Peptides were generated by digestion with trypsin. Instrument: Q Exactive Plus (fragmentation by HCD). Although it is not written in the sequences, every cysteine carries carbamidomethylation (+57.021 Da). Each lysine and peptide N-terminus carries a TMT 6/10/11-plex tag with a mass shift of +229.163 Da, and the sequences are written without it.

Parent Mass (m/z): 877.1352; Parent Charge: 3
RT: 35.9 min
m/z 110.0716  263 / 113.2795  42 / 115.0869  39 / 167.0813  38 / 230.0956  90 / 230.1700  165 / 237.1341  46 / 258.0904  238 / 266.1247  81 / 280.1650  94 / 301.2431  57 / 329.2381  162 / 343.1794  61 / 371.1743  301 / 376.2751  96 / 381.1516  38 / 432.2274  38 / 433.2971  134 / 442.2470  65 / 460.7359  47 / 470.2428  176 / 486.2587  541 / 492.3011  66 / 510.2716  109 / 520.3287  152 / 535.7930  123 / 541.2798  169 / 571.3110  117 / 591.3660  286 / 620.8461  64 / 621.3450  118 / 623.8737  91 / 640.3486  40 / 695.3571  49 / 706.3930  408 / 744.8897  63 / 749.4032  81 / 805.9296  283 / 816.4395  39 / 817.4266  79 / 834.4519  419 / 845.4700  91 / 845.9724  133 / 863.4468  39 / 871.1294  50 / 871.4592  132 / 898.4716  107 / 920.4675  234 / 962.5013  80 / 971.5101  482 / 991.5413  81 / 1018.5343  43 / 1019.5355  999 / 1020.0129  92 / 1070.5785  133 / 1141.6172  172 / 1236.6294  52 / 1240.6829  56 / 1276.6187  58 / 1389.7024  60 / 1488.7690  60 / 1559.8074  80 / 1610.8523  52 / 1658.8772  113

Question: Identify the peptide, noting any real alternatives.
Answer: VYEQGGGVPCLVAVHQDASGK (0.99)

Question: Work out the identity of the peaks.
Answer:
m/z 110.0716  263 H immonium / 113.2795  42 n/a / 115.0869  39 n/a / 167.0813  38 n/a / 230.0956  90 PC-CO internal / 230.1700  165 intact tag / 237.1341  46 VH internal / 258.0904  238 PC internal / 266.1247  81 HQ internal / 280.1650  94 n/a / 301.2431  57 a1+ / 329.2381  162 b1+ / 343.1794  61 n/a / 371.1743  301 PCL internal / 376.2751  96 y1+ / 381.1516  38 HQD internal / 432.2274  38 n/a / 433.2971  134 y2+ / 442.2470  65 n/a / 460.7359  47 n/a / 470.2428  176 VPCL internal / 486.2587  541 y7++ / 492.3011  66 b2+ / 510.2716  109 n/a / 520.3287  152 y3+ / 535.7930  123 y8++ / 541.2798  169 PCLVA internal / 571.3110  117 y9++ / 591.3660  286 y4+ / 620.8461  64 y10++ / 621.3450  118 b3+ / 623.8737  91 n/a / 640.3486  40 PCLVAV internal / 695.3571  49 n/a / 706.3930  408 y5+ / 744.8897  63 n/a / 749.4032  81 b4+ / 805.9296  283 y13++ / 816.4395  39 y6-H2O+ / 817.4266  79 y6-NH3+ / 834.4519  419 y6+ / 845.4700  91 n/a / 845.9724  133 n/a / 863.4468  39 b6+ / 871.1294  50 p-H2O+++ / 871.4592  132 p-NH3+++ / 898.4716  107 b15++ / 920.4675  234 b7+ / 962.5013  80 b16++ / 971.5101  482 y7+ / 991.5413  81 a8+ / 1018.5343  43 n/a / 1019.5355  999 b8+ / 1020.0129  92 b17++ / 1070.5785  133 y8+ / 1141.6172  172 y9+ / 1236.6294  52 n/a / 1240.6829  56 y10+ / 1276.6187  58 b10+ / 1389.7024  60 b11+ / 1488.7690  60 b12+ / 1559.8074  80 b13+ / 1610.8523  52 y13+ / 1658.8772  113 b14+